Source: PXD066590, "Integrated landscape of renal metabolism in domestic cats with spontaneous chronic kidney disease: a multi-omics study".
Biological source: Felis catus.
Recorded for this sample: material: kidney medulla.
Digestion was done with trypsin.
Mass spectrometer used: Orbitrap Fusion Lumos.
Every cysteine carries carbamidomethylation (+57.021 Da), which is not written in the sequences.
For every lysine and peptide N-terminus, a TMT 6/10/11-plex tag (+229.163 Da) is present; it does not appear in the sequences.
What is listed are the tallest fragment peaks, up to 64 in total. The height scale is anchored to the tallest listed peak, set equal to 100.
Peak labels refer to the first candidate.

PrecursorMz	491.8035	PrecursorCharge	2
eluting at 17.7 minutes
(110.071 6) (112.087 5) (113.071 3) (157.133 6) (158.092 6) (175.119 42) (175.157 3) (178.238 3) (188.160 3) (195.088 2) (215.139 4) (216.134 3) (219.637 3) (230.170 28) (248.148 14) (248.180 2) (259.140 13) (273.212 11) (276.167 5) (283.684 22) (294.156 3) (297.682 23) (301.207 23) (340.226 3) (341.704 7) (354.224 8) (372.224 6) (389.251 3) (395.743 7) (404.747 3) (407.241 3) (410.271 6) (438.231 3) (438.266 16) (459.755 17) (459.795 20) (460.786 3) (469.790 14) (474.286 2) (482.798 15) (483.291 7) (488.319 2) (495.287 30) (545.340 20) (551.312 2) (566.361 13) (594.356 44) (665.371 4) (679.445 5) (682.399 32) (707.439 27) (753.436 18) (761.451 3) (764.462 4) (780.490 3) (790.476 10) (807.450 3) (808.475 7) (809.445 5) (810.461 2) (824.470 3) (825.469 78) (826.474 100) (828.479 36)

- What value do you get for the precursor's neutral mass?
  In daltons, 981.592, from (m/z − 1.00728) × 2.

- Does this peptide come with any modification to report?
  Modifications to report: none.

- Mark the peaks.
  * 175.119 = y1 +R
* 276.167 = y2 +T
* 389.251 = y3 +L
* 488.319 = y4 +V
* 545.340 = y5 +G
* 682.399 = y6 +H
* 341.704 = y6^2
* 301.207 = b1 +A
* 438.266 = b2 +H
* 495.287 = b3 +G
* 594.356 = b4 +V
* 297.682 = b4^2
* 707.439 = b5 +L
* 354.224 = b5^2
* 404.747 = b6^2 +T
* 158.092 = y1-NH3
* 259.140 = y2-NH3
* 372.224 = y3-NH3
* 665.371 = y6-NH3
* 790.476 = b6-H2O
* 395.743 = b6-H2O^2
* 273.212 = a1
* 410.271 = a2
* 566.361 = a4
* 679.445 = a5
* 482.798 = precursor-H2O^2
* 483.291 = precursor-NH3^2
* 195.088 = internal-HG
* 215.139 = internal-LT
* 294.156 = internal-HGV
* 407.241 = internal-HGVL
* 110.071 = imm. H
* 112.087 = imm. R-NH3
* 230.170 = whole tag

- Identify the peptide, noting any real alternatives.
  AHGVLTR - firm

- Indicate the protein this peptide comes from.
  Xaa-Arg dipeptidase (PM20D2, A0ABI7XM68), residues 58 to 64.

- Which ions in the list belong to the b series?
  b1, b2, b3, b4, b5 and b6.

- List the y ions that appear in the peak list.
  y1, y2, y3, y4, y5 and y6.